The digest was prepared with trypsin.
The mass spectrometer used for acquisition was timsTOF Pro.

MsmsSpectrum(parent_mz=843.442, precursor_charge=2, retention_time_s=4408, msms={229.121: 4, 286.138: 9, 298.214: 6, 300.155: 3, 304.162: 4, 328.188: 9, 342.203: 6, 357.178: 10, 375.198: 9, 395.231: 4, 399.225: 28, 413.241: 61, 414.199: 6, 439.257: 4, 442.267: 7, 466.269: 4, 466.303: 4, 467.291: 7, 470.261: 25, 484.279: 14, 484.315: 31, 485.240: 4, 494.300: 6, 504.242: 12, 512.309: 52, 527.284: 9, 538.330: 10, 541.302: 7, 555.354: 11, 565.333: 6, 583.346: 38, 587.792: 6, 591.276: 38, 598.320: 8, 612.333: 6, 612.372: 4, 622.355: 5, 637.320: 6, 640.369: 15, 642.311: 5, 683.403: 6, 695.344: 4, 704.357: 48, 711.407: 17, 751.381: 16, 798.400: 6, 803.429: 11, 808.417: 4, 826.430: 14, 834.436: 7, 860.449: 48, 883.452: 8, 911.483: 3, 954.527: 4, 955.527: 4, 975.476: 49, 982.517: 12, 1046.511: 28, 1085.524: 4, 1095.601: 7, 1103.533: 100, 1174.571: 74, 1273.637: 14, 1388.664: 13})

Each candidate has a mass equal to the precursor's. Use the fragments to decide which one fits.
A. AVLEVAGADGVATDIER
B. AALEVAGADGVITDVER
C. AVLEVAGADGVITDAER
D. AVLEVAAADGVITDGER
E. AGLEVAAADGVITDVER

AVLEVAGADGVITDAER, candidate C. Matches (b and y ions) = 19 for A, 4 for B, 22 for C, 9 for D and 5 for E.

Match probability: 99%
Interpreted peaks: internal-EV (229.121), internal-EVA (300.155), y2 (304.162), internal-VLE (342.203), internal-EVAG (357.178), y3 (375.198), b4-H2O (395.231), b4 (413.241), a5 (484.315), b5-H2O (494.300), b5 (512.309), a6 (555.354), b6-H2O (565.333), b6 (583.346), y12++ (587.792), y5 (591.276), a7 (612.372), b7-H2O (622.355), y13++ (637.320), b7 (640.369), y6 (704.357), b8 (711.407), y7 (803.429), b9-H2O (808.417), b9 (826.430), p-H2O++ (834.436), y8 (860.449), b10 (883.452), a11 (954.527), a11 isotope (955.527), y9 (975.476), b11 (982.517), y10 (1046.511), y11-H2O (1085.524), b12 (1095.601), y11 (1103.533), y12 (1174.571), y13 (1273.637)